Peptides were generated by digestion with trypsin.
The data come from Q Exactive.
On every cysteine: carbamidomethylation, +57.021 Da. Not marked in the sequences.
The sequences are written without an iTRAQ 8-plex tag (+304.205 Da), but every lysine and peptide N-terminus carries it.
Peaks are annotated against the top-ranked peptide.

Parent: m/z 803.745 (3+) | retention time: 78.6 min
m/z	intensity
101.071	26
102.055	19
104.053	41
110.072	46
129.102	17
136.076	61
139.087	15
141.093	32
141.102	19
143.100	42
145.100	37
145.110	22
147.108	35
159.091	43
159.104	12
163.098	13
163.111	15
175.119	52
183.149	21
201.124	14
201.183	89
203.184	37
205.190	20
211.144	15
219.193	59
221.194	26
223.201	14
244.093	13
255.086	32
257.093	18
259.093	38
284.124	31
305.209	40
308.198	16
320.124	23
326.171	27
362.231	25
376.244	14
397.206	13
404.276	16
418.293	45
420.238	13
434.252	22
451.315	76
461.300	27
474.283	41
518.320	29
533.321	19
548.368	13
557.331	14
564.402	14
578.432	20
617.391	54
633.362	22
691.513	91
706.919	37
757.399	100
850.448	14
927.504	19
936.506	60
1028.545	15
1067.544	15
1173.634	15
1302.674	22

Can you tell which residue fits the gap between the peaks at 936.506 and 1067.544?
The spacing comes out at 131.038. That corresponds to methionine (M), residue mass 131.040.

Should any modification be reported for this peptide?
No, none to report.

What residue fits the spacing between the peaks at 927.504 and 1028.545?
Taking the difference yields 101.041, in agreement with threonine (T), residue mass 101.048.

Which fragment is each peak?
y1 +R 175.119
y3 +IW 474.283
y6 +PAD 757.399
y8 +GI 927.504
y9 +T 1028.545
b1 +G 362.231
b2 +V 461.300
b3 +G 518.320
b4 +V 617.391
b7 +FGD 936.506
b8 +M 1067.544
internal PAD 284.124
internal FGD 320.124
internal IPAD 397.206
imm. Q 101.071
imm. M 104.053
imm. W 159.091
tag ion 305.209

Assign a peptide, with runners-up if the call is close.
1. GVGVFGDMAQDTGIPADIWR, probability 0.99